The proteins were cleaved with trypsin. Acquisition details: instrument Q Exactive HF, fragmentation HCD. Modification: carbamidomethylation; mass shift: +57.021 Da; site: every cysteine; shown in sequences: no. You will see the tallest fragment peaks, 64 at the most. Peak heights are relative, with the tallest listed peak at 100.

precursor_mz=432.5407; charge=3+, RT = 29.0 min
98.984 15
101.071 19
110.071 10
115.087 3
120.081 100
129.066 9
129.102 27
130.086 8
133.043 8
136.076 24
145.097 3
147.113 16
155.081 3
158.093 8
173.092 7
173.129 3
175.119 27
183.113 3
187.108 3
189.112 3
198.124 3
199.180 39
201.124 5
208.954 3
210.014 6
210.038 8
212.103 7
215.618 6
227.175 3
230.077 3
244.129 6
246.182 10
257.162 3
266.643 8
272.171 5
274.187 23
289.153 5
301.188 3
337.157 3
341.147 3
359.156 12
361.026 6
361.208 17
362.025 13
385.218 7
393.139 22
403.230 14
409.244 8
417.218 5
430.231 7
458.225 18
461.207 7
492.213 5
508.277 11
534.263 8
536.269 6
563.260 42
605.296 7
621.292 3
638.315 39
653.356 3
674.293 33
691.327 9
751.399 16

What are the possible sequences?
N(deam)KDVFQCEVR, probability 99%

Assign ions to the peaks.
101.071 [immonium Q], 120.081 [immonium F], 133.043 [immonium C(cam)], 158.093 [y1-NH3], 175.119 [y1], 244.129 [b2], 257.162 [y2-NH3], 274.187 [y2], 337.157 [y5-H2O^2], 341.147 [b3-H2O], 359.156 [b3], 385.218 [y3-H2O], 403.230 [y3], 430.231 [a4], 458.225 [b4], 563.260 [y4], 605.296 [b5], 674.293 [y5-NH3]